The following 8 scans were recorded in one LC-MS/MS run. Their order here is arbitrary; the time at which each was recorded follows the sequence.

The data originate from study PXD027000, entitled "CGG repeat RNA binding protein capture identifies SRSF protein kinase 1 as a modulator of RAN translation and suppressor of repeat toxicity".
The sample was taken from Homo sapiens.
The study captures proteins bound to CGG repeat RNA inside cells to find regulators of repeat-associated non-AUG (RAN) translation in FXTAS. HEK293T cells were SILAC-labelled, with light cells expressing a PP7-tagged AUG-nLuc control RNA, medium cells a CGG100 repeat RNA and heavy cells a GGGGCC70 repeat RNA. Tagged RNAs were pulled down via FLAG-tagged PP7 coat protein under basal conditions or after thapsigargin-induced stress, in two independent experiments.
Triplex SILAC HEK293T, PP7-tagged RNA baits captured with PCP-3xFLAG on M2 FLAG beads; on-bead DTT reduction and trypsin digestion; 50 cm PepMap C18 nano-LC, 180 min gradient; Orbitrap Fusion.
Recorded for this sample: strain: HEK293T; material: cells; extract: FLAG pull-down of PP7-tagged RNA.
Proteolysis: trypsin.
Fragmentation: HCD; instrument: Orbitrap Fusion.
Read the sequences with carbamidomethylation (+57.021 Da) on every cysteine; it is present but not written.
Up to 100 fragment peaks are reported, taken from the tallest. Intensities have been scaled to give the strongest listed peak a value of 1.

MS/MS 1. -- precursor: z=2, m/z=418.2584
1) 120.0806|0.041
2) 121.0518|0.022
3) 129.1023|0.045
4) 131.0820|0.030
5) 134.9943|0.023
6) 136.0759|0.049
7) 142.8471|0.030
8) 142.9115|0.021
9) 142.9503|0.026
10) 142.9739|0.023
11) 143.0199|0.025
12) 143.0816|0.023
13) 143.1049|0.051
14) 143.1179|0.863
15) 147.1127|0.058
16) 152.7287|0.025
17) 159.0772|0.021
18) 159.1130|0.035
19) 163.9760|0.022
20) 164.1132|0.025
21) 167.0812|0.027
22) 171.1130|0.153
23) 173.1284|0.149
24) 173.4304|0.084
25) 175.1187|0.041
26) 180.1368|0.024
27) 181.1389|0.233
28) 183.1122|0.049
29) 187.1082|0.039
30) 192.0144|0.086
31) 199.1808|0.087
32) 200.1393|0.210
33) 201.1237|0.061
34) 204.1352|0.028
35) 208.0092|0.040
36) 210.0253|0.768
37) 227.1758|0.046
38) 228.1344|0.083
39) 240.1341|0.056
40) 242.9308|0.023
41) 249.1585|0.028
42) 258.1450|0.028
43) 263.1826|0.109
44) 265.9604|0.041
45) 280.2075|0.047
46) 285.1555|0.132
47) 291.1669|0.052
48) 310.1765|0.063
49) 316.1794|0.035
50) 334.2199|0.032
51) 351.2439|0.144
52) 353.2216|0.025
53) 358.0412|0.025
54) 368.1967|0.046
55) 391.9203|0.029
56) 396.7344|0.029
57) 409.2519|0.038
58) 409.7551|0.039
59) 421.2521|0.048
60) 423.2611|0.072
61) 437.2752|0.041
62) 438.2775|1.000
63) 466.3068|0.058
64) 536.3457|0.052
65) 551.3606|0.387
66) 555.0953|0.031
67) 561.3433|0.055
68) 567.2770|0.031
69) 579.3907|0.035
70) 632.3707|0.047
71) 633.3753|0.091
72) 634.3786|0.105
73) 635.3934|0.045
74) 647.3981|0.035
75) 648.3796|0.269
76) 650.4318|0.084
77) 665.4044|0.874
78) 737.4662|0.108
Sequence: GLNISAVR[Label:13C(6)]
Estimated confidence: 99%
Other candidates: none close
Annotated peaks:
int. SA-CO	131.0820
a(2)+	143.1179
int. SA	159.0772
y(1)-NH3+	164.1132
b(2)+	171.1130
int. IS-CO	173.1284
y(1)+	181.1389
int. IS-H2O	183.1122
int. LN-CO	200.1393
int. IS	201.1237
int. LN	228.1344
int. SAV-H2O	240.1341
int. SAV	258.1450
y(2)-NH3+	263.1826
y(2)+	280.2075
b(3)+	285.1555
y(3)-NH3+	334.2199
y(3)+	351.2439
parent-H2O++	409.2519
parent-H2O++ iso1	409.7551
y(4)-NH3+	421.2521
y(4)+	438.2775
y(5)+	551.3606
y(6)-H2O+	647.3981
y(6)-NH3+	648.3796
y(6)+	665.4044
Elution time: 65.1 minutes

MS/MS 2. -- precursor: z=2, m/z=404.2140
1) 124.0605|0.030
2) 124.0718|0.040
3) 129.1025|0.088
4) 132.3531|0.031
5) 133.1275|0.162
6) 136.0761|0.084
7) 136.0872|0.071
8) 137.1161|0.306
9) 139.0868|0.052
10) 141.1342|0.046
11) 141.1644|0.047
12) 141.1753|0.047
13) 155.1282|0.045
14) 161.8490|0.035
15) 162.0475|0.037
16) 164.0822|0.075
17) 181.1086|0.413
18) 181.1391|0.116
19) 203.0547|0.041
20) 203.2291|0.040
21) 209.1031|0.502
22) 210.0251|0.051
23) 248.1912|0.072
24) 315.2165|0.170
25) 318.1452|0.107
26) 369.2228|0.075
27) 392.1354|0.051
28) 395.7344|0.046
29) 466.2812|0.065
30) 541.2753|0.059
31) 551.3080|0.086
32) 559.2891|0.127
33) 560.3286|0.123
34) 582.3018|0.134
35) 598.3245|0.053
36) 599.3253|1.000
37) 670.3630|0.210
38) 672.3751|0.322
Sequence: HAPGYTR[Label:13C(6)]
Estimated confidence: 90%
Other candidates: none close
Annotated peaks:
immonium Y	136.0761
a(2)+	181.1086
y(1)+	181.1391
b(2)+	209.1031
int. PGY	318.1452
y(5)-NH3+	582.3018
y(5)+	599.3253
y(6)+	670.3630
Elution time: 26.1 minutes

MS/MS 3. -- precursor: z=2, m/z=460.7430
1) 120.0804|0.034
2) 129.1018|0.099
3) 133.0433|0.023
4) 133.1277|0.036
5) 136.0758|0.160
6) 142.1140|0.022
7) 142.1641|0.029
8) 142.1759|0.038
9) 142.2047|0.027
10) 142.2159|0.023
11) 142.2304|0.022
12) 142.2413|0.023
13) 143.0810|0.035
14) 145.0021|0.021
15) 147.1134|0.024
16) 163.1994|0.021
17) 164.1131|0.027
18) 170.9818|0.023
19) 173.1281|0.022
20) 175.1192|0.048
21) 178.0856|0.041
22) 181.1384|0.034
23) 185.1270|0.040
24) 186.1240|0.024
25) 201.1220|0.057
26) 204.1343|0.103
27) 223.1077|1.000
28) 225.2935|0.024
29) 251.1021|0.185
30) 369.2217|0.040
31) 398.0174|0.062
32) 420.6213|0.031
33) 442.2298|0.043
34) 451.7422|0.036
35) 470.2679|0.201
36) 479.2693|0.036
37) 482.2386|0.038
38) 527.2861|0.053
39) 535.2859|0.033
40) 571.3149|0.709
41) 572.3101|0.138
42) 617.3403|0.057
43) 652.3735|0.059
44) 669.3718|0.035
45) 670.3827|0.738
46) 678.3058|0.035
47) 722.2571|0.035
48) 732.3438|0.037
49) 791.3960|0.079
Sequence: SYVTTSTR[Label:13C(6)]
Estimated confidence: 99%
Other candidates: none close
Annotated peaks:
immonium Y	136.0758
y(1)-NH3+	164.1131
int. VT-CO	173.1281
y(1)+	181.1384
int. VT	201.1220
a(2)+	223.1077
b(2)+	251.1021
y(3)+	369.2217
parent-H2O++	451.7422
y(4)+	470.2679
y(5)+	571.3149
y(6)-H2O+	652.3735
y(6)+	670.3827
Elution time: 37.9 minutes

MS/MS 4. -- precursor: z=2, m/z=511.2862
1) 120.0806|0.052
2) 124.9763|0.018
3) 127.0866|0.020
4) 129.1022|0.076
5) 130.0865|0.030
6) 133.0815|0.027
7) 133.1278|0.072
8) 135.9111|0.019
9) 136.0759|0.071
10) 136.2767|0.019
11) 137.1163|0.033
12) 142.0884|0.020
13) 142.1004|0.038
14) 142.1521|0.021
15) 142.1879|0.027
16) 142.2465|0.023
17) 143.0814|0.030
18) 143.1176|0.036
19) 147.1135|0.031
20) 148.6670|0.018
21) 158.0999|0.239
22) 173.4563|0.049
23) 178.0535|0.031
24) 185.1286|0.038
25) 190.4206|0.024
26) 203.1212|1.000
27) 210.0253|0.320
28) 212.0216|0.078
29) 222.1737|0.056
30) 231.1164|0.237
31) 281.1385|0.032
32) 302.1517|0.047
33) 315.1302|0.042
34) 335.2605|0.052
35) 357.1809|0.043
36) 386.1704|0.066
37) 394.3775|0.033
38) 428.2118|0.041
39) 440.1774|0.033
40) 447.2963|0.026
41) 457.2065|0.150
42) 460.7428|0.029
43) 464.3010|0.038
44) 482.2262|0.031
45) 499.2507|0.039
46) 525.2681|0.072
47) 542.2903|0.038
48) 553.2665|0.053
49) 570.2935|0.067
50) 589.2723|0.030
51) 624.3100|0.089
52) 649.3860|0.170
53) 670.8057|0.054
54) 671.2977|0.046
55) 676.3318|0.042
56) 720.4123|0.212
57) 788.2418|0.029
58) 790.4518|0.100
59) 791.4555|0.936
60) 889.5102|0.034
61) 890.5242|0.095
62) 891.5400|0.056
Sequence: MVAAANEIAK[Label:2H(4)]
Estimated confidence: 99%
Other candidates: none close
Annotated peaks:
y(1)-H2O+	133.1278
int. AA	143.0814
int. IA	185.1286
a(2)+	203.1212
y(2)+	222.1737
b(2)+	231.1164
b(3)+	302.1517
int. ANE	315.1302
y(3)+	335.2605
int. ANEI	428.2118
y(4)+	464.3010
y(6)+	649.3860
y(7)+	720.4123
y(8)+	791.4555
y(9)+	890.5242
Elution time: 54.4 minutes

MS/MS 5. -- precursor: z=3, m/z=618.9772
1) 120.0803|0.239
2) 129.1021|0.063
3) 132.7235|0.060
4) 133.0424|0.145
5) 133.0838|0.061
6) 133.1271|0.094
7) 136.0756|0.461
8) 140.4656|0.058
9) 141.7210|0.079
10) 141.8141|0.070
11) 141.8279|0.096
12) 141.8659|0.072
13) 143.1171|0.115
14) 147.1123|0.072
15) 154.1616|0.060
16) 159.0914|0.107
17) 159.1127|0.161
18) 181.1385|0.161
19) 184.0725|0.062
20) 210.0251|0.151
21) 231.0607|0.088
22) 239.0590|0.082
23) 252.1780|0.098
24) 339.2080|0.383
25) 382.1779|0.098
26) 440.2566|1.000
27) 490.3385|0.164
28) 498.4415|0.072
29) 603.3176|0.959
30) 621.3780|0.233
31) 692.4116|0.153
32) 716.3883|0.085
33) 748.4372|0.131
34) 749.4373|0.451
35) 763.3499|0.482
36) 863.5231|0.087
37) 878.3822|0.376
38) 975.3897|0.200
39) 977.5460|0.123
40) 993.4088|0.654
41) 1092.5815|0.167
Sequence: K[Label:2H(4)]LLMMAGIDDCYTSAR[Label:13C(6)]
Estimated confidence: 99%
Other candidates: none close
Annotated peaks:
immonium C(cam)	133.0424
immonium Y	136.0756
y(1)+	181.1385
int. DD	231.0607
y(2)+	252.1780
y(3)+	339.2080
y(6)++	382.1779
y(4)+	440.2566
b(4)+	490.3385
y(5)+	603.3176
b(5)+	621.3780
b(6)+	692.4116
b(7)+	749.4373
y(6)+	763.3499
y(7)+	878.3822
y(8)-H2O+	975.3897
b(9)+	977.5460
y(8)+	993.4088
b(10)+	1092.5815
Elution time: 102.6 minutes

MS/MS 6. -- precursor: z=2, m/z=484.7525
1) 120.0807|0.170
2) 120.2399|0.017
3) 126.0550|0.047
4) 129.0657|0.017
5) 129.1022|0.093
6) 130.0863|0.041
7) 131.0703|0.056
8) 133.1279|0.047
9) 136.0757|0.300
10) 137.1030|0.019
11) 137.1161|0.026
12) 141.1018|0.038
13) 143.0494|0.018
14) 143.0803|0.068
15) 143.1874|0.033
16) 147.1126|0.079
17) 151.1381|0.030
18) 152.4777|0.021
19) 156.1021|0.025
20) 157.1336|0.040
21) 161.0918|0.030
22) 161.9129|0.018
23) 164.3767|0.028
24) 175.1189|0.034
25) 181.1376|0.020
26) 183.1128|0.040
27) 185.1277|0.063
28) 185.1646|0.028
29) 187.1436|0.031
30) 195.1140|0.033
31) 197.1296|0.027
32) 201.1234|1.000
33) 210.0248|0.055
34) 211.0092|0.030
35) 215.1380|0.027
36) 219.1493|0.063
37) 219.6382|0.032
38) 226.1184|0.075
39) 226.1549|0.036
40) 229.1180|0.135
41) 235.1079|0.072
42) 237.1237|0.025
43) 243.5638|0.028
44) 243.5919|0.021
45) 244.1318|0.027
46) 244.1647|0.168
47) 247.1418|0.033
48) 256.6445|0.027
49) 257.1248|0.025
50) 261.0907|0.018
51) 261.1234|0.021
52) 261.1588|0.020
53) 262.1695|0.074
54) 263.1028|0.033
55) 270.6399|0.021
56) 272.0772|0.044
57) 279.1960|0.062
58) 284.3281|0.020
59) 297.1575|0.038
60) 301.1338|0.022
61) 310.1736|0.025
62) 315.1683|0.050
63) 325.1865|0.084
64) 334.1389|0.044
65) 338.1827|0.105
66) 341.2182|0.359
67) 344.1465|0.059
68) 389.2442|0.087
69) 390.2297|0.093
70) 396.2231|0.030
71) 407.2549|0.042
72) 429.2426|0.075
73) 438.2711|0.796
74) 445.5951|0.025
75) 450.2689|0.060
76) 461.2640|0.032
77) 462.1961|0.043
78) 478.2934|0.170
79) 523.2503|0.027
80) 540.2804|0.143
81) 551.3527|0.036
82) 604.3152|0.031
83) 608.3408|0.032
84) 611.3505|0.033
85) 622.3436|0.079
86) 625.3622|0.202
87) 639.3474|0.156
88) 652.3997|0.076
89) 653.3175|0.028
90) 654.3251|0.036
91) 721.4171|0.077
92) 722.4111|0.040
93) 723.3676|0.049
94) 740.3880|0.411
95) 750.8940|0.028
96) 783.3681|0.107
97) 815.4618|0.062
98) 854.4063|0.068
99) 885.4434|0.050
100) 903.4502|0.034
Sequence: DLDFAQQK[Label:2H(4)]
Estimated confidence: 99%
Other candidates: none close
Annotated peaks:
immonium F	120.0807
y(1)-H2O+	133.1279
y(1)+	151.1381
a(2)+	201.1234
b(2)+	229.1180
y(2)-NH3+	262.1695
y(2)+	279.1960
int. DFA	334.1389
b(3)+	344.1465
y(3)-H2O+	389.2442
y(3)-NH3+	390.2297
y(3)+	407.2549
y(4)-NH3+	461.2640
int. DFAQ	462.1961
y(4)+	478.2934
y(5)-NH3+	608.3408
y(5)+	625.3622
y(6)-NH3+	723.3676
y(6)+	740.3880
Elution time: 69.6 minutes

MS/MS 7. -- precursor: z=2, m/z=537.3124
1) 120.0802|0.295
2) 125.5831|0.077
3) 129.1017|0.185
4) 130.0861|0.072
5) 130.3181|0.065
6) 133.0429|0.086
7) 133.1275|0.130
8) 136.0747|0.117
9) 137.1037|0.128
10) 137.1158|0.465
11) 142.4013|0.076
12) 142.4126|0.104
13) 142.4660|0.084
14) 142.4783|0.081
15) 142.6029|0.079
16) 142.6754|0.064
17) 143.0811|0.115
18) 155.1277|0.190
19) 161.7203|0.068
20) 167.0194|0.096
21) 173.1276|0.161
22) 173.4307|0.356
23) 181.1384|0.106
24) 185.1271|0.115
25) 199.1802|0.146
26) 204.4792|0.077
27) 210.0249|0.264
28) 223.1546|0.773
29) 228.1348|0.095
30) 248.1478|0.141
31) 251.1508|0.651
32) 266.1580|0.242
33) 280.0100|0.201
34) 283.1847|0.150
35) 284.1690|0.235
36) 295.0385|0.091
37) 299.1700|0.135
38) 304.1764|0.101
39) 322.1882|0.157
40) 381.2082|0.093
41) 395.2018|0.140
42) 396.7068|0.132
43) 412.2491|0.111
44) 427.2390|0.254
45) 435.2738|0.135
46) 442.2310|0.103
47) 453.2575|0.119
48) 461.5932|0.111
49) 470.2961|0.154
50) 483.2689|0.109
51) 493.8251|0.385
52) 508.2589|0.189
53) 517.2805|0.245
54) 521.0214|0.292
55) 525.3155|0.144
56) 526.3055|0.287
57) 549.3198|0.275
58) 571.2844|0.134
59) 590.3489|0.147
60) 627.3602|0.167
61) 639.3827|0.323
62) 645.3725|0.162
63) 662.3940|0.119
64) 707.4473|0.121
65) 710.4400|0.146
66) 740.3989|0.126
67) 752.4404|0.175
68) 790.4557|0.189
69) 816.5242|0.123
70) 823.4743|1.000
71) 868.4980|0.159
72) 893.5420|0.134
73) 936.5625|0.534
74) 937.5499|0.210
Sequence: HLALNLQEK[Label:13C(6)15N(2)]
Estimated confidence: 99%
Other candidates: none close
Annotated peaks:
y(1)-H2O+	137.1158
y(1)+	155.1277
a(2)+	223.1546
b(2)+	251.1508
y(2)-H2O+	266.1580
y(2)+	284.1690
int. ALN	299.1700
b(3)-H2O+	304.1764
b(3)+	322.1882
y(3)-NH3+	395.2018
y(7)++	412.2491
b(4)+	435.2738
y(4)+	525.3155
b(5)+	549.3198
b(6)-NH3+	645.3725
b(6)+	662.3940
y(6)+	752.4404
b(7)+	790.4557
y(7)+	823.4743
y(8)+	936.5625
Elution time: 57.5 minutes

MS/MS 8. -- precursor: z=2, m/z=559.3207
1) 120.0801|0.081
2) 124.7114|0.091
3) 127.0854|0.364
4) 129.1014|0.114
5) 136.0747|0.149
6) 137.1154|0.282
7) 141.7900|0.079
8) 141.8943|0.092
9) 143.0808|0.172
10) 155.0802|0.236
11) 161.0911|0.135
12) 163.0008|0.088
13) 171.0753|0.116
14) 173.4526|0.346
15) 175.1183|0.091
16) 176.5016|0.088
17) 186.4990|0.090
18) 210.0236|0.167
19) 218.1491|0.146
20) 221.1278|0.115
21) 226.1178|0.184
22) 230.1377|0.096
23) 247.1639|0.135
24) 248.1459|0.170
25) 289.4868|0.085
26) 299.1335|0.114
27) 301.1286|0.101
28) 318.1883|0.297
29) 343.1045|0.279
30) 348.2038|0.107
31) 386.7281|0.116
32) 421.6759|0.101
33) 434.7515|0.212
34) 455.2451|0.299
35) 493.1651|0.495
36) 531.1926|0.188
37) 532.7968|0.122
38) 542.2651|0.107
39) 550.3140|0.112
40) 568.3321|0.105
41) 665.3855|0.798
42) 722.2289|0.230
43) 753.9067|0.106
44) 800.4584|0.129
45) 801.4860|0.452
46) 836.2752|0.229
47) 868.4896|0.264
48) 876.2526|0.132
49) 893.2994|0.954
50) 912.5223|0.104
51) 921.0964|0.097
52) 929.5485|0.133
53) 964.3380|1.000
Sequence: STQK[Label:13C(6)15N(2)]PLHYK[Label:13C(6)15N(2)]
Estimated confidence: 99%
Other candidates: none close
Annotated peaks:
immonium Y	136.0747
y(1)-H2O+	137.1154
a(2)+	161.0911
b(2)-H2O+	171.0753
b(3)-H2O+	299.1335
y(2)+	318.1883
int. PLH	348.2038
y(3)+	455.2451
b(5)+	550.3140
y(4)+	568.3321
y(5)+	665.3855
b(7)+	800.4584
y(6)+	801.4860
y(7)-NH3+	912.5223
y(7)+	929.5485
Elution time: 28.8 minutes